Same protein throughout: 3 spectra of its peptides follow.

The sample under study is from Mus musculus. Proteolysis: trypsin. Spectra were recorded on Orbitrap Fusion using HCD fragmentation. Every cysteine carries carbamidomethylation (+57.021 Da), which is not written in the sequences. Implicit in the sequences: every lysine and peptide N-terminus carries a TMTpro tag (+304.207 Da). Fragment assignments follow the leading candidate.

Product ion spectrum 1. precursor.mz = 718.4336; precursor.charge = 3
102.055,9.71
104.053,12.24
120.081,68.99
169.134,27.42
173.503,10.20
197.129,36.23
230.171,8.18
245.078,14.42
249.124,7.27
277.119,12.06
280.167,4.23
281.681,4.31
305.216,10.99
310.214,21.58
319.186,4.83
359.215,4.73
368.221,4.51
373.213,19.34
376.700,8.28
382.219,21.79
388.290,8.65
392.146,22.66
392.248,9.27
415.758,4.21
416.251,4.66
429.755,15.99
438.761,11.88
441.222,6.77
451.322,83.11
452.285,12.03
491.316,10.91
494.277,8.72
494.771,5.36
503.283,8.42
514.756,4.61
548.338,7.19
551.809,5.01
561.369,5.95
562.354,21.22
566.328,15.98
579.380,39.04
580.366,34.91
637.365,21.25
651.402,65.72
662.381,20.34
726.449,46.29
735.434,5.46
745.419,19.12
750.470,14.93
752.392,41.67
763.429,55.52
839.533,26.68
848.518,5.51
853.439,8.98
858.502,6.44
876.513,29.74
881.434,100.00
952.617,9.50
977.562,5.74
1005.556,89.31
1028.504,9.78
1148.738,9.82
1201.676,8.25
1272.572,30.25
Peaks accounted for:
y1+ +K 451.322
y2+ +Q 579.380
y3+ +F 726.449
y4+ +L 839.533
y5+ +I 952.617
y7+ +PV 1148.738
b1+ +S 392.248
b2+ +V 491.316
b3+ +G 548.338
b4+ +N 662.381
b5+ +T 763.429
b6+ +I 876.513
b7+ +E 1005.556
b9+ +PV 1201.676
y2-H2O+ 561.369
y2-NH3+ 562.354
y2-NH3++ 281.681
b5-H2O+ 745.419
b6-H2O+ 858.502
a5+ 735.434
a6+ 848.518
a7+ 977.562
PV-CO internal 169.134
PV internal 197.129
PVI internal 310.214
Imm-E 102.055
Imm-F 120.081
cleaved tag 305.216
Shortlist:
1) SVGNTIEPVILFQK (prob. 99%)
Likely co-fragmented peptide: FNADEFEDMVAEK, 3+, precursor 718.36. Ions: b2+ 566.328, y2+ 580.366, b3+ 637.365, y3+ 651.402, y4+ 750.470, b4+ 752.392, b5+ 881.434, b6+ 1028.504, b8+ 1272.572

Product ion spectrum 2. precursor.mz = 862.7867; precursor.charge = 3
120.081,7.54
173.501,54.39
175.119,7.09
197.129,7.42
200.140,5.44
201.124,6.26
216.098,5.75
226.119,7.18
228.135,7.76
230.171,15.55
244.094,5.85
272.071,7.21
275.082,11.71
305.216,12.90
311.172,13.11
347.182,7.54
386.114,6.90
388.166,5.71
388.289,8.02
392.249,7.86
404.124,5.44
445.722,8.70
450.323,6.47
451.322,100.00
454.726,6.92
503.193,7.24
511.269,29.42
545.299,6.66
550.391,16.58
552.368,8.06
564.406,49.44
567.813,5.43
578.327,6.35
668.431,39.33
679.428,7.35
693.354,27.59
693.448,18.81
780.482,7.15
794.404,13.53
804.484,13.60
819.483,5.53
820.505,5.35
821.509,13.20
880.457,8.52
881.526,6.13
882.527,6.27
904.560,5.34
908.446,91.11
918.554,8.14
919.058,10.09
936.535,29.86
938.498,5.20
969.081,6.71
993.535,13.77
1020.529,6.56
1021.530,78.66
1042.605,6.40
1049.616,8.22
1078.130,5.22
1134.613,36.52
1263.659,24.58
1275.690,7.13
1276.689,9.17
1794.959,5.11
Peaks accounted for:
y1+ +K 451.322
y2+ +L 564.406
y3+ +E 693.448
y4+ +Q 821.509
y5+ +D 936.535
y6+ +L 1049.616
b1+ +S 392.249
b2+ +W 578.327
b3+ +D 693.354
b4+ +T 794.404
b5+ +N 908.446
b6+ +L 1021.530
b7+ +I 1134.613
b8+ +E 1263.659
y4-NH3+ 804.484
y13-H2O++ 938.498
a5+ 880.457
a6+ 993.535
NL-CO internal 200.140
TN internal 216.098
NL internal 228.135
DQ internal 244.094
CN internal 275.082
ECN-H2O internal 386.114
CNL internal 388.166
ECN internal 404.124
CNLD internal 503.193
cleaved tag 305.216
Shortlist:
1) SWDTNLIECNLDQELK (prob. 99%)

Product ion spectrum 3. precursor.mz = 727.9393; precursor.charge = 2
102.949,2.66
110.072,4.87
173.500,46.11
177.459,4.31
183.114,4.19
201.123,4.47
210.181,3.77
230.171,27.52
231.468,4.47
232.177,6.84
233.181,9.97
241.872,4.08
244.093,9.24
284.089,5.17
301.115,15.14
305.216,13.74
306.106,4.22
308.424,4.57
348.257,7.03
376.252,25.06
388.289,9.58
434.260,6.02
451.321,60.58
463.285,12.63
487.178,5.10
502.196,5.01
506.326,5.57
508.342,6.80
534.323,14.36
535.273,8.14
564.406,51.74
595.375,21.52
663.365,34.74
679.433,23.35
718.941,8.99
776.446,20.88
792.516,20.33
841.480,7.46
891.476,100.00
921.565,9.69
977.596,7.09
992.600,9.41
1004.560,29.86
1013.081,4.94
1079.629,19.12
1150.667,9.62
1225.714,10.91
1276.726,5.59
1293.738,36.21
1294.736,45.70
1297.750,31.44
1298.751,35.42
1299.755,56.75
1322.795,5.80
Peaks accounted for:
y1+ +K 451.321
y2+ +I 564.406
y3+ +D 679.433
y4+ +L 792.516
y5+ +E 921.565
y6+ +A 992.600
y7+ +S 1079.629
b1+ +A 376.252
b2+ +S 463.285
b3+ +A 534.323
b4+ +E 663.365
b5+ +L 776.446
b6+ +D 891.476
b7+ +I 1004.560
a1+ 348.257
a3+ 506.326
precursor-H2O++ 718.941
cleaved tag 305.216
Shortlist:
1) ASAELDIK (prob. 99%)

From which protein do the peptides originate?
Microtubule-associated protein 1B (Map1b, P14873).